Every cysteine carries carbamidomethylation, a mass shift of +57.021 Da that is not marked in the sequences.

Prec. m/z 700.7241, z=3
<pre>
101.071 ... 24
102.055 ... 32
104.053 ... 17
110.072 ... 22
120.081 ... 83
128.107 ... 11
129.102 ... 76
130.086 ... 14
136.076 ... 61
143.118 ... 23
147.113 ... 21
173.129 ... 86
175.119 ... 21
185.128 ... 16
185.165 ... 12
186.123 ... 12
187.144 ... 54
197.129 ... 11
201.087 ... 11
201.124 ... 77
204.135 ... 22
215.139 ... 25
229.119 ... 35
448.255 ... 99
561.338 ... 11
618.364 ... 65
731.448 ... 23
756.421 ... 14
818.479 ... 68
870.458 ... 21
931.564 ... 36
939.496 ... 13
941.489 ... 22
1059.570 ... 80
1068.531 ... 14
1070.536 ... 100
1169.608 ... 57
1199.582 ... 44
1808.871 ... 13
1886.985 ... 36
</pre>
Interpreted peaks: 102.055 Imm-E; 120.081 Imm-F; 129.102 y(1)-H2O+; 130.086 y(1)-NH3+; 147.113 y(1)+; 173.129 int. VT-CO; 186.123 y(2)-H2O+; 201.087 int. EA; 201.124 int. VT; 204.135 y(2)+; 229.119 int. EV; 448.255 y(4)+; 561.338 y(5)+; 618.364 y(6)+; 731.448 y(7)+; 818.479 y(8)+; 870.458 b(8)+; 931.564 y(9)+; 941.489 b(9)+; 1070.536 b(10)+; 1169.608 b(11)+
Peptide call: KLPSDVTEAEVISLGLPFGK (99%)
Mods: none | Molecular formula: C96H158N22O30 | Theoretical neutral mass: 2099.1514 Da | Precursor mass error: -0.5 ppm | Intensity explained: 65% | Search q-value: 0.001 | Observed mass: 2099.150 Da

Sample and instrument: Organism(s): Gallus gallus. Mitotic chromosome scaffolds isolated from SILAC-labelled cells with SMC2 on or off, mixed, digested and analysed by LC-MS/MS with HCD on an LTQ Orbitrap Velos. Sample conditions: material: mitotic chromosome scaffold; silac mix: SMC2 on versus SMC2 off. Proteolytic enzyme: trypsin. Instrument used: LTQ Orbitrap Velos.